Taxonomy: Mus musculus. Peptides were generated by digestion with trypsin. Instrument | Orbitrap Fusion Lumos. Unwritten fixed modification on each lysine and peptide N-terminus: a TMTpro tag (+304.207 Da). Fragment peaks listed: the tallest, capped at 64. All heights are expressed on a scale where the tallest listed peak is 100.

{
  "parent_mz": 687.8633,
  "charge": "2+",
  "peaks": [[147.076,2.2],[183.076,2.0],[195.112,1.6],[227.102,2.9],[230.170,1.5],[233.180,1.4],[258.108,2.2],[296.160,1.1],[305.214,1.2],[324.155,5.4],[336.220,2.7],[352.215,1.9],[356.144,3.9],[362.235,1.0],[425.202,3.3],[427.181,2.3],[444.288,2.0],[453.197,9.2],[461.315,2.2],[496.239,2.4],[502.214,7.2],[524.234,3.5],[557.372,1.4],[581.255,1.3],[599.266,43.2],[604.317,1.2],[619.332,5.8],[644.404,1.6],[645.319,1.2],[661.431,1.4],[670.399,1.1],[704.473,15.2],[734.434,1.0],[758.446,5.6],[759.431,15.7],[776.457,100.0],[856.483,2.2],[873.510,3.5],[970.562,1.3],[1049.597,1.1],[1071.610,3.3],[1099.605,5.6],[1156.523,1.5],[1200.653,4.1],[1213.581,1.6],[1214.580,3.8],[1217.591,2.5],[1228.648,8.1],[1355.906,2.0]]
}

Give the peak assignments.
147.076 y2 +AG; 502.214 y5 +PEE; 599.266 y6 +P; 461.315 b1 +R; 661.431 b3 +LS; 776.457 b4 +D; 873.510 b5 +P; 970.562 b6 +P; 1099.605 b7 +E; 1228.648 b8 +E; 258.108 y3-H2O; 581.255 y6-H2O; 557.372 b2-NH3; 644.404 b3-NH3; 758.446 b4-H2O; 759.431 b4-NH3; 856.483 b5-NH3; 1071.610 a7; 1200.653 a8; 195.112 int PP; 227.102 int PE; 324.155 int PPE; 356.144 int PEE; 427.181 int PEEA; 453.197 int PPEE; 524.234 int PPEEA; 305.214 cleaved tag

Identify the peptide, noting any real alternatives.
RLSDPPEEAG
How sure: 0.99